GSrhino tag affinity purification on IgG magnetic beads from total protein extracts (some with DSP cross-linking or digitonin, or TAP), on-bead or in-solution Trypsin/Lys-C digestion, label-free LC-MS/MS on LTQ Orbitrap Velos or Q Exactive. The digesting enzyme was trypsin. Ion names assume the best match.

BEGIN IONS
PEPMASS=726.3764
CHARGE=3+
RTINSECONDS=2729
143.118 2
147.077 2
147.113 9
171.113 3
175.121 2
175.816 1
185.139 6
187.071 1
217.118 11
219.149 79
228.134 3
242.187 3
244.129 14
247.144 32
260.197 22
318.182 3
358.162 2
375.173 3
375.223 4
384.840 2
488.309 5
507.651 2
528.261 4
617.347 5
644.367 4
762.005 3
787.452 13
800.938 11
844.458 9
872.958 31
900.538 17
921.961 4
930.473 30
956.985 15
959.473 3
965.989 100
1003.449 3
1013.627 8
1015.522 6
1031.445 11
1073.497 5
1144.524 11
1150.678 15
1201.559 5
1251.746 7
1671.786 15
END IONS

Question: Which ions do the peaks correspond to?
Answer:
143.12	internal-VA-CO
147.11	y1
171.11	internal-VA
187.07	internal-AD
219.15	a2
242.19	y2-H2O
247.14	b2
260.20	y2
318.18	b3
358.16	internal-ELD
375.22	y3
488.31	y4
617.35	y5
787.45	y7
800.94	y14^2
844.46	y15^2
872.96	y16^2
900.54	y8
921.96	y17-NH3^2
930.47	y17^2
956.99	y18-H2O^2
959.47	b18^2
965.99	y18^2
1013.63	y9
1015.52	y19^2
1150.68	y10
1251.75	y11
1671.79	b16-H2O

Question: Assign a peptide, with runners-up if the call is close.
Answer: FVADGSGEYTHLLGLELDLK, near certain

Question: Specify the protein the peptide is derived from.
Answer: Peroxiredoxin-2B (PRXIIB, Q9XEX2), residues 100 to 119; it is shared, with other genes numbering 8.

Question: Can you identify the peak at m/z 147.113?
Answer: m/z 147.113 is y1: the last residue (K), charge 1+.

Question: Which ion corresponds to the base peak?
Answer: For m/z 965.989, the assignment is y18^2: the last 18 residues (ADGSGEYTHLLGLELDLK), charge 2+.

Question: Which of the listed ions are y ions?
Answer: y1, y2, y3, y4, y5, y7, y8, y9, y10, y11, y14, y15, y16, y17, y18 and y19.